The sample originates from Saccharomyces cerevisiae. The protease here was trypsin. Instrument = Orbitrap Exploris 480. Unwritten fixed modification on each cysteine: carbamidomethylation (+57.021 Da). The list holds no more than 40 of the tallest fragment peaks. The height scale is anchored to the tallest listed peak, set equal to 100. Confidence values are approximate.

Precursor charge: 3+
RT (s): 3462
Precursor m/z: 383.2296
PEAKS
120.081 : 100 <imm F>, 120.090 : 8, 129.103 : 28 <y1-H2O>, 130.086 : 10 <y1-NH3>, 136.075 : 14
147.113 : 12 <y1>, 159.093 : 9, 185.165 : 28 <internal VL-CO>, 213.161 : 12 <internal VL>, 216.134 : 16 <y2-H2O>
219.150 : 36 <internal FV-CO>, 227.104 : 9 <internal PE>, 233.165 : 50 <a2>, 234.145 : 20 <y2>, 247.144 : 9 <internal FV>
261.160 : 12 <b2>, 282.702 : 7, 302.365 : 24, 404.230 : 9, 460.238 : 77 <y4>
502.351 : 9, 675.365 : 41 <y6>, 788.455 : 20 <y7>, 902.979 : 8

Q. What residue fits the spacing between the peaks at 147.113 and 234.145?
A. It works out to 87.032, which fits serine (S) (residue mass 87.032).

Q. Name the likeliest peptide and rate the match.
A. LFVLSKPESK (almost certain, 99%)

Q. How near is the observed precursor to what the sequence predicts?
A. Computed m/z 383.2289, giving +1.8 ppm error.

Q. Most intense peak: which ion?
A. Ion: imm F. m/z: 120.081. Corresponds to the immonium ion of phenylalanine.

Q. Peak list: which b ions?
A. b2.

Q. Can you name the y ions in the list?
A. y1, y2, y4, y6 and y7.